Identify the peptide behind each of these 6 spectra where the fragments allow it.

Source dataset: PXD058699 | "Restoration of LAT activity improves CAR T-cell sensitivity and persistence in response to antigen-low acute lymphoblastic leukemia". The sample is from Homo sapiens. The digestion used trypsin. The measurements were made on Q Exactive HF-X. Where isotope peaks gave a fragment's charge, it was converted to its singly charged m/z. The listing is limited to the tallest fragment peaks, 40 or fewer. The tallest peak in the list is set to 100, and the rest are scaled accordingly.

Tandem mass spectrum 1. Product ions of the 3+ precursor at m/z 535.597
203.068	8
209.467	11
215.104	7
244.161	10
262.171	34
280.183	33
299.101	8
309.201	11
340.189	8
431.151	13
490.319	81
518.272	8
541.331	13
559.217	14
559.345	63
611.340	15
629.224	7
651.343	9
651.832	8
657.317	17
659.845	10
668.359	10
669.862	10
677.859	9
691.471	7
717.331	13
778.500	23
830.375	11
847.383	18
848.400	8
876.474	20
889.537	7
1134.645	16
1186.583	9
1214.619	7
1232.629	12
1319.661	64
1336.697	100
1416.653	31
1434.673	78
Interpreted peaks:
280.183 → y2
490.319 → y4
657.317 → y5
876.474 → y7
1232.629 → y10
1319.661 → y11
1434.673 → y12
262.171 → y2-H2O
559.345 → y5-H3PO4
691.471 → y6-H3PO4
778.500 → y7-H3PO4
1134.645 → y10-H3PO4
1214.619 → y10-H2O
611.340 → y11-H3PO4^2
1336.697 → y12-H3PO4
1416.653 → y12-H2O
203.068 → internal-DS
215.104 → internal-VD
340.189 → internal-PLE
Best match: AVDSNNQSK(+4.03)S(+79.97)PLEK(+4.03), 99%

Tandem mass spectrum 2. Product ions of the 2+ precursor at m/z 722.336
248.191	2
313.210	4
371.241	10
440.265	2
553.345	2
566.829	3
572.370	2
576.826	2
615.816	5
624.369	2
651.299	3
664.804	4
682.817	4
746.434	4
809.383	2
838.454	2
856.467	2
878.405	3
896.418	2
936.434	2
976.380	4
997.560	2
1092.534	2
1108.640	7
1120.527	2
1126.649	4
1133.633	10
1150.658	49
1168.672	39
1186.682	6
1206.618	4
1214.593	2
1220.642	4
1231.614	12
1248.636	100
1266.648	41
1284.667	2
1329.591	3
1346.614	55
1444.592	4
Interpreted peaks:
248.191 → y2
572.370 → y5
746.434 → y7
Best match: TDNSS(+79.97)LSSPLNPK(+4.03), 25%; else TDNS(+79.97)SLSSPLNPK(+4.03), 10%
The doubt is over which residue is modified.

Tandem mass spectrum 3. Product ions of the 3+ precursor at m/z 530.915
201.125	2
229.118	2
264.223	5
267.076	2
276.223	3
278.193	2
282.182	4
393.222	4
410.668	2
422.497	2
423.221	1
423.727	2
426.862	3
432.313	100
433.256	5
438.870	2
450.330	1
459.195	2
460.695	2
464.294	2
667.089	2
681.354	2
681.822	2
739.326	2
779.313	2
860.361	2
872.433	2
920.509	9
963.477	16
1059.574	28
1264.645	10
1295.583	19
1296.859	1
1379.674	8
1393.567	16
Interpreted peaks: none
Best match: no confident match

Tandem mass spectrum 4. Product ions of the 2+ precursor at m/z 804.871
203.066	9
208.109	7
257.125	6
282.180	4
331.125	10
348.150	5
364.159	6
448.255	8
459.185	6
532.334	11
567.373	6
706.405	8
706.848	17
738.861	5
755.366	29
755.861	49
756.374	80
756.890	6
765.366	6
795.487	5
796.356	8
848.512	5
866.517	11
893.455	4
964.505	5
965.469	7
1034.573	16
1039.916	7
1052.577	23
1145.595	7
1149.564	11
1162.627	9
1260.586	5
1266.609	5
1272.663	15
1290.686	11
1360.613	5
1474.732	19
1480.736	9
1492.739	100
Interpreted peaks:
893.455 → y7
964.505 → y8
203.066 → b2
331.125 → b3
459.185 → b4
567.373 → y5-H3PO4
795.487 → y7-H3PO4
866.517 → y8-H3PO4
1052.577 → y10-H3PO4
796.356 → precursor-NH3^2
Best match: SDQQGEALDS(+79.97)SQK(+4.03)K(+4.03), 50%; else SDQQGEALDSS(+79.97)QK(+4.03)K(+4.03), 45%
The doubt is over which residue is modified.

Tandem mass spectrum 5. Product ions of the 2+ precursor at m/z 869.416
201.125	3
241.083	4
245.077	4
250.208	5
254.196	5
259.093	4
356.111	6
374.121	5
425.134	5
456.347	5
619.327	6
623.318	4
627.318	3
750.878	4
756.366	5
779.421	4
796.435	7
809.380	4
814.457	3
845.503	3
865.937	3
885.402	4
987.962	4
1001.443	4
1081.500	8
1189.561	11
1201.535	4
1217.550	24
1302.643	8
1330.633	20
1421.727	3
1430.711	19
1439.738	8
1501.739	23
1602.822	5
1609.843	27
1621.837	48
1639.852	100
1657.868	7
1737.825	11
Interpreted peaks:
456.347 → y3
201.125 → b2
814.457 → y7-H3PO4
1439.738 → y12-H3PO4
1737.825 → precursor
Best match: SLYESFVSSS(+79.97)DR(+6.02)LR(+6.02), 25%; else SLYESFVSS(+79.97)SDR(+6.02)LR(+6.02), 15%; else SLYESFVS(+79.97)SSDR(+6.02)LR(+6.02), 15%
The doubt is over which residue is modified.

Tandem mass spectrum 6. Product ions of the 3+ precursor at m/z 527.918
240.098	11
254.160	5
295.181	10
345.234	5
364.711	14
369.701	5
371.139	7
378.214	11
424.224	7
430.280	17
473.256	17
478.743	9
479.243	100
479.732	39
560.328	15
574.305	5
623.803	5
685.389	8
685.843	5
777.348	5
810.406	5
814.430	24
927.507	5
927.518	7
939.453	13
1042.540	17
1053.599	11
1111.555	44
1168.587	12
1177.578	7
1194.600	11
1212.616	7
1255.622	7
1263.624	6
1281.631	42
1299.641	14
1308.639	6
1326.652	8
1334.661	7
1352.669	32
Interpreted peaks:
295.181 → y2
424.224 → y3
685.389 → y5
814.430 → y6
927.518 → y7
1042.540 → y8
1111.555 → y9-H2O
1212.616 → y10-H2O
1299.641 → y11-H3PO4
685.843 → y12-H3PO4^2
Best match: LAS(+79.97)TSDIEEK(+4.03)ENR(+6.02), 50%; else LAST(+79.97)SDIEEK(+4.03)ENR(+6.02), 25%; else LASTS(+79.97)DIEEK(+4.03)ENR(+6.02), 25%
The doubt is over which residue is modified.